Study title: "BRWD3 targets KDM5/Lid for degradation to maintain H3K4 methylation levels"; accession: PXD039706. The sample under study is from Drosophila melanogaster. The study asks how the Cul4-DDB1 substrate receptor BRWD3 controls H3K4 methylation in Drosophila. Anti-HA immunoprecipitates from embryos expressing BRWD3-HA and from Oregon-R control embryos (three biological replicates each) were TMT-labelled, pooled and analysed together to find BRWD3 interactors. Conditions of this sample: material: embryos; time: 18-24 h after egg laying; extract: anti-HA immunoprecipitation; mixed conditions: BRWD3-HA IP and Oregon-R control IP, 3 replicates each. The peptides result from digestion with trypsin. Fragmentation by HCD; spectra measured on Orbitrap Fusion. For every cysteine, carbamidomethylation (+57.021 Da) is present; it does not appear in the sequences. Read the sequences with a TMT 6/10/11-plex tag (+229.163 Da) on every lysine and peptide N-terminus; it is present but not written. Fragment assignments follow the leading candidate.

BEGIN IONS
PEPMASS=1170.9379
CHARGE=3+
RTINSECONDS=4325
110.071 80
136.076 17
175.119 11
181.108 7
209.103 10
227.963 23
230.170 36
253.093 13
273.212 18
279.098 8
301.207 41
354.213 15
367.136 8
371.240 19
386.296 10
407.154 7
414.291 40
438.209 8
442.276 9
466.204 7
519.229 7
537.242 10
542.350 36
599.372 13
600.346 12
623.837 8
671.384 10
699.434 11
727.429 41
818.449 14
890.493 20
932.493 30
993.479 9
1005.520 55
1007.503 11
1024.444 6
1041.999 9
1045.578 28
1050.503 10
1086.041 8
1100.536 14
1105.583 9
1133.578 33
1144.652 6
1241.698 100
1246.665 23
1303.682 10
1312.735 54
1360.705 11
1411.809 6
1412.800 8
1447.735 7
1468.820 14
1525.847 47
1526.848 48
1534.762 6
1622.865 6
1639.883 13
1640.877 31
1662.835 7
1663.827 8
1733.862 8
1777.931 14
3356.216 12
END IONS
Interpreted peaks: 175.119 = y1 +R, 371.240 = y3 +PV, 442.276 = y4 +A, 600.346 = y6 +SA, 671.384 = y7 +A, 818.449 = y8 +F, 932.493 = y9 +N, 1045.578 = y10 +L, 1144.652 = y11 +V, 1241.698 = y12 +P, 1312.735 = y13 +A, 1411.809 = y14 +V, 1468.820 = y15 +G, 1525.847 = y16 +G, 1640.877 = y17 +N(deam), 1777.931 = y18 +H, 301.207 = b1 +A, 414.291 = b2 +I, 542.350 = b3 +Q, 599.372 = b4 +G, 727.429 = b5 +Q, 890.493 = b6 +Y, 1005.520 = b7 +D, 1133.578 = b8 +Q, 1246.665 = b9 +L, 1303.682 = b10 +G, 1360.705 = b11 +G, 1447.735 = b12 +S, 1534.762 = b13 +S, 1662.835 = b14 +Q, 1733.862 = b15 +A, 993.479 = b17 2+ +HN(deam), 1050.503 = b19 2+ +GG, 354.213 = y3-NH3, 1622.865 = y17-H2O, 273.212 = a1, 386.296 = a2, 699.434 = a5, 1105.583 = a8, 181.108 = AH-CO internal, 209.103 = AH internal, 253.093 = HN(deam) internal, 279.098 = YD internal, 367.136 = HN(deam)GG internal, 407.154 = QYD internal, 110.071 = imm(H), 136.076 = imm(Y), 230.170 = tag ion, 1526.848 = y16 isotope, 1663.827 = b14 isotope
Call: AIQGQYDQLGGSSQAHN(deam)GGVAPVLNFASAAPVR (98%)
Formula: C150[13C]4H241N44[15N]O49
Calculated mass: 3509.7854 Da
Precursor mass error: +1.8 ppm
Share of listed intensity explained: 88%
Bonds covered: 30 of 32
From protein: RE40518p (TwdlM, Q9VBE2)
Residues: 236-268
Organism: Drosophila melanogaster
Precursor neutral mass: 3509.792 Da
Order not fixed by the main ion series: S28-A29, P31-V32